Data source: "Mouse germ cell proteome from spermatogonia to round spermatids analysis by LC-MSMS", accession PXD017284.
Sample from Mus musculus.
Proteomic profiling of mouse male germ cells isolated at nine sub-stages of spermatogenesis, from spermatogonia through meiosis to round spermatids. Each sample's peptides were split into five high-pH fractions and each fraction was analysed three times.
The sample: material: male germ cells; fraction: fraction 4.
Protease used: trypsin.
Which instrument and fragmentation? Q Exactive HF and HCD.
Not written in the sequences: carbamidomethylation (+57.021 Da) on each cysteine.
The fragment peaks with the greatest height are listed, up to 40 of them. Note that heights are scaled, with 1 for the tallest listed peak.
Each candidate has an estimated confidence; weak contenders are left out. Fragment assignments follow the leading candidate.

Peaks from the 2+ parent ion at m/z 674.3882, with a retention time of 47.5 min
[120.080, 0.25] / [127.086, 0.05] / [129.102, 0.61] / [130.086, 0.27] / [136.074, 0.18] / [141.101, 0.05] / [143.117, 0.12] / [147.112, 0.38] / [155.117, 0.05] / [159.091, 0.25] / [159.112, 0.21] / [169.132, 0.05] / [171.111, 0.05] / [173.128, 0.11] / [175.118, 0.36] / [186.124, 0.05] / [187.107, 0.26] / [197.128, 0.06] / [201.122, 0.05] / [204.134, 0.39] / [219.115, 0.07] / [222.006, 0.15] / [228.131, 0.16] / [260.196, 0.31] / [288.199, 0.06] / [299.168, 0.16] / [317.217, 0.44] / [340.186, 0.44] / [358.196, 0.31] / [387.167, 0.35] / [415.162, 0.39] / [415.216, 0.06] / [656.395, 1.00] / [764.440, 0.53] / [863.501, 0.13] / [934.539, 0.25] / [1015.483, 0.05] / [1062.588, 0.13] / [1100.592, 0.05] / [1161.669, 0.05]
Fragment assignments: y1 (175.118); y2 (288.199); y6 (764.440); y7 (863.501); y8 (934.539); y9 (1062.588); y10 (1161.669); b2 (187.107); a2 (159.112); int VQA (299.168)
Peptide call: SVVQAVPLHELR
Probability: 99%
Mods: none
Error: -3.8 ppm
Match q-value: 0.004